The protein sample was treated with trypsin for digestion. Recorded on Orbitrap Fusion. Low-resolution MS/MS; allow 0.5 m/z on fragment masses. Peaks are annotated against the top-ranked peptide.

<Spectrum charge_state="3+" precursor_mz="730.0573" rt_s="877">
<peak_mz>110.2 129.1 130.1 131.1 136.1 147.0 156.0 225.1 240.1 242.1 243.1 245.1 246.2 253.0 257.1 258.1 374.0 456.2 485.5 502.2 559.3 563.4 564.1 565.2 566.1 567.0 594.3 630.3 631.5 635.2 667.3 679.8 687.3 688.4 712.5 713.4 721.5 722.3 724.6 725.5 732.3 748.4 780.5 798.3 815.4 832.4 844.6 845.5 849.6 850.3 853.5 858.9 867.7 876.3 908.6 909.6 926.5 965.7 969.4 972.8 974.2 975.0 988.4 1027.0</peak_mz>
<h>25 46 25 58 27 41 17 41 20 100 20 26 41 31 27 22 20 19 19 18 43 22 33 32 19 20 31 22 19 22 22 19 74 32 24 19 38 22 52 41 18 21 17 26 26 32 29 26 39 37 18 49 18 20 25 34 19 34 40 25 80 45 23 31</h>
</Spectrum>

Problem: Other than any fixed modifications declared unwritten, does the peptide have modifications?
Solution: No.

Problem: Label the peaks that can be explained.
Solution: y1 +K (147.0); y5 (502.2); y6 +G (559.3); y7 +A (630.3); y8 +G (687.3); y9 +Q (815.4); y16²⁺ (853.5); y18²⁺ +LQ (974.2); b2 +LQ (242.1); b7 (876.3); y1-H2O (129.1); y2-H2O (257.1); y9-NH3 (798.3); Imm-H (110.2); y8 M+1 (688.4)

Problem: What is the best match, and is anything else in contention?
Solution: LQLQQQHLQQQQGAGGGLQK (99%)

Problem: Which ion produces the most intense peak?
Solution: The ion b2 accounts for m/z 242.1: the first 2 residues (LQ), charge 1+.

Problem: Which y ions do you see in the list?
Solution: y1, y5, y6, y7, y8, y9, y16 and y18.

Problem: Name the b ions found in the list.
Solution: b2 and b7.

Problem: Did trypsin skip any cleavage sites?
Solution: Zero missed sites.